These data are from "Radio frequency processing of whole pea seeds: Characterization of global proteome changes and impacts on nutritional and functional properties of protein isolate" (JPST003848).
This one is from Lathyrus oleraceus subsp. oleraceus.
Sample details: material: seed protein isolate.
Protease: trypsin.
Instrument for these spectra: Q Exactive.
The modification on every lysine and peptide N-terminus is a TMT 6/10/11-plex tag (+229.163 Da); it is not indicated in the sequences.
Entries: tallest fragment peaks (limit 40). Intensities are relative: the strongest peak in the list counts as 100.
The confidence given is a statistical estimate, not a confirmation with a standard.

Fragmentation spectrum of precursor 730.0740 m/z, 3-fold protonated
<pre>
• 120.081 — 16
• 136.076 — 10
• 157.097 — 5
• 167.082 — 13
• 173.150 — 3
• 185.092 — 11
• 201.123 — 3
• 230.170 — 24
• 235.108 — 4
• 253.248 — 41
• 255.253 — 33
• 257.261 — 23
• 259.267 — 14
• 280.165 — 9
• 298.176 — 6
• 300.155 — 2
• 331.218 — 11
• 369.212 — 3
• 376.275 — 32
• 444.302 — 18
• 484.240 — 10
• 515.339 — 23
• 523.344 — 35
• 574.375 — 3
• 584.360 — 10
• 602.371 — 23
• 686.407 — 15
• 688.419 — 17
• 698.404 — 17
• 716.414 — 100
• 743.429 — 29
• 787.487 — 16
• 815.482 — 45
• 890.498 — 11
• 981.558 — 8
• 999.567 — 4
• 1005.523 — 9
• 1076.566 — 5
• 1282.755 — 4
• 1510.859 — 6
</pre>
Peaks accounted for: 716.414 (b5) | 815.482 (b6) | 523.344 (y2) | 376.275 (y1) | 743.429 (y4) | 230.170 (tag ion) | 602.371 (b4) | 515.339 (b3) | 444.302 (b2) | 698.404 (b5-H2O) | 688.419 (a5) | 787.487 (a6) | 120.081 (imm F) | 686.407 (y3) | 167.082 (PS-H2O internal) | 331.218 (b1) | 185.092 (PS internal) | 890.498 (y5) | 484.240 (PSLAD internal) | 136.076 (imm Y) | 584.360 (b4-H2O) | 280.165 (PSL-H2O internal) | 1005.523 (y6) | 981.558 (b8-H2O) | 298.176 (PSL internal) | 157.097 (PS-CO internal) | 1076.566 (y7) | 999.567 (b8) | 201.123 (SL internal) | 574.375 (a4) | 369.212 (PSLA internal) | 300.155 (LAD internal)
Possible peptides:
#1 TLASNVPSLADFGYFK, probability 99%
Mods: only the fixed ones | Chemical formula: C97[13C]8H160N20[15N]2O28 | Share of listed intensity explained: 81% | Bond coverage: 14 of 15 | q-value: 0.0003 | Source protein: Plant/T31B5-30 protein (KIW84_023854, A0A9D5BCE7) | Taxon: Pisum sativum | Observed mass: 2187.200 Da